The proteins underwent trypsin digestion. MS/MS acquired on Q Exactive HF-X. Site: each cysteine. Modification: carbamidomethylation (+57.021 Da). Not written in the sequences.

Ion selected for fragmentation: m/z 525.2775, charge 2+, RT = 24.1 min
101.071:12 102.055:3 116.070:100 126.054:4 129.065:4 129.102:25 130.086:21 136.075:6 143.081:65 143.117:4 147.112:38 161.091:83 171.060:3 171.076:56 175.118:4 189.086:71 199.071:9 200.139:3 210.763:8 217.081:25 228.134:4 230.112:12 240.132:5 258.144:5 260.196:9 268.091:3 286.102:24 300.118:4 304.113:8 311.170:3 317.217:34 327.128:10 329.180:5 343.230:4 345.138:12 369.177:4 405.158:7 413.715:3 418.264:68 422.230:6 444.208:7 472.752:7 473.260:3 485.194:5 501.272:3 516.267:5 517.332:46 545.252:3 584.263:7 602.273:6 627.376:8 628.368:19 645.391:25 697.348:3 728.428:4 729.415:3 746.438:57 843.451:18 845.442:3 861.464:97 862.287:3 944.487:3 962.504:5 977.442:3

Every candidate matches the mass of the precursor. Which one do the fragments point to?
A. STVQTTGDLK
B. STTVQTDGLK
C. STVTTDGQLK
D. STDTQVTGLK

D; STDTQVTGLK.

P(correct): 0.99
Fragment annotation: 101.071 (immonium Q); 129.102 (y1-18); 130.086 (y1-17); 147.112 (y1); 161.091 (a2); 171.076 (b2-18); 189.086 (b2); 199.071 (internal TD-18); 200.139 (internal QV-28); 217.081 (internal TD); 228.134 (internal QV); 230.112 (internal TQ); 240.132 (internal VTG-18); 258.144 (internal VTG); 260.196 (y2); 286.102 (b3-18); 304.113 (b3); 311.170 (internal TQV-18); 317.217 (y3); 327.128 (internal DTQ-18); 329.180 (internal TQV); 345.138 (internal DTQ); 405.158 (b4); 418.264 (y4); 422.230 (y8-18^2+); 444.208 (internal DTQV); 472.752 (y9-18^2+); 516.267 (parent-18^2+); 517.332 (y5); 627.376 (y6-18); 628.368 (y6-17); 645.391 (y6); 728.428 (y7-18); 729.415 (y7-17); 746.438 (y7); 843.451 (y8-18); 861.464 (y8); 962.504 (y9)